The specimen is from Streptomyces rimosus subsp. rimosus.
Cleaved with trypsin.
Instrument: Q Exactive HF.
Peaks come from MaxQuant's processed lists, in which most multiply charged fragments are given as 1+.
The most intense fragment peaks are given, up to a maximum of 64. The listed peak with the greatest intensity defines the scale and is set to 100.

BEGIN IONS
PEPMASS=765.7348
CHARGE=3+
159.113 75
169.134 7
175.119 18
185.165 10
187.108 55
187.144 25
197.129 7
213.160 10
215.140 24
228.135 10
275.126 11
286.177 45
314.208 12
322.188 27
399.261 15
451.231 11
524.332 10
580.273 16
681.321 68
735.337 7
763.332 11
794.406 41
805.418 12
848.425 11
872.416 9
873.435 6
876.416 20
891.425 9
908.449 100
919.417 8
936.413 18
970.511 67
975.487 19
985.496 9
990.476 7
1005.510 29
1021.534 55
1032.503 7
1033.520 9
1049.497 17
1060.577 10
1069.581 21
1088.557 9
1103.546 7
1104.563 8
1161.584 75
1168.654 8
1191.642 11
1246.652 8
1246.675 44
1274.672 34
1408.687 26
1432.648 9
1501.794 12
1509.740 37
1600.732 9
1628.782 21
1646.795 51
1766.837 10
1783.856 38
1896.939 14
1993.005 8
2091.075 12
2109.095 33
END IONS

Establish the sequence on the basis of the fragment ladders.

The neutral mass of the precursor (m/z 765.7348, 3+) is 2294.183 Da.

y fragments, read from the C-terminus, starting with one water and one proton (19.018):
y1 175.119: +156.101 = R
y2 322.188: +147.069 = F
y3 451.231: +129.043 = E
y4 580.273: +129.042 = E
y5 681.321: +101.048 = T
y6 794.406: +113.085 = L/I
y7 908.449: +114.043 = N
y8 1021.534: +113.085 = L/I
y10 1191.642: +170.108 = a gap, perhaps A + V, or G + L/I
y12 1408.687: +217.045 = a gap, perhaps C(+57.02) + G
y13 1509.740: +101.053 = T
y14 1646.795: +137.055 = H
y15 1783.856: +137.061 = H
y16 1896.939: +113.083 = L/I
y18 2109.095: +212.156 = a gap, perhaps L/I + V
Difference between MH+ and the last y ion: 186.09 = a gap, perhaps W, or S + V

Starting from a proton (1.007), the b series reads from the N-terminus:
b2 187.108: +186.101 = a gap, perhaps S + V
b3 286.177: +99.069 = V
b4 399.261: +113.084 = L/I
b ion 1104.563: +705.302 = residues left unassigned
b ion 1161.584: +57.021 = G
b ion 1274.672: +113.088 = L/I
b ion 1501.794: +227.122 = a gap, perhaps A + R, or L/I + N, or Q + V

Together the steps give <186.101>VLLHHT<217.045>GLLNLTEEFR, with each open stretch written as its mass. L = Leu or Ile.

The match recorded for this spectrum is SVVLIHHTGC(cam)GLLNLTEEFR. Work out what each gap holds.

Gap 186.101 -> SV (186.100)
Gap 217.045 -> GC(cam) (217.052)
Peptide mass: 2294.184 Da (calculated).

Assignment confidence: firm
Peaks accounted for:
* 175.119 = y1 +R
* 322.188 = y2 +F
* 451.231 = y3 +E
* 580.273 = y4 +E
* 681.321 = y5 +T
* 794.406 = y6 +L
* 908.449 = y7 +N
* 1021.534 = y8 +L
* 1191.642 = y10 +GL
* 1408.687 = y12 +GC(cam)
* 1509.740 = y13 +T
* 1646.795 = y14 +H
* 1783.856 = y15 +H
* 1896.939 = y16 +I
* 1005.510 = y17²⁺ +L
* 2109.095 = y18 +V
* 187.108 = b2 +SV
* 286.177 = b3 +V
* 399.261 = b4 +L
* 1104.563 = b10
* 1161.584 = b11 +G
* 1274.672 = b12 +L
* 1501.794 = b14 +LN
* 891.425 = y7-NH3
* 1628.782 = y14-H2O
* 1766.837 = y15-NH3
* 1993.005 = y17-NH3
* 2091.075 = y18-H2O
* 159.113 = a2
* 1246.675 = a12
* 185.165 = internal VL-CO
* 187.144 = internal LT-CO
* 197.129 = internal LT-H2O
* 213.160 = internal VL
* 215.140 = internal LT
* 228.135 = internal LN
* 275.126 = internal HH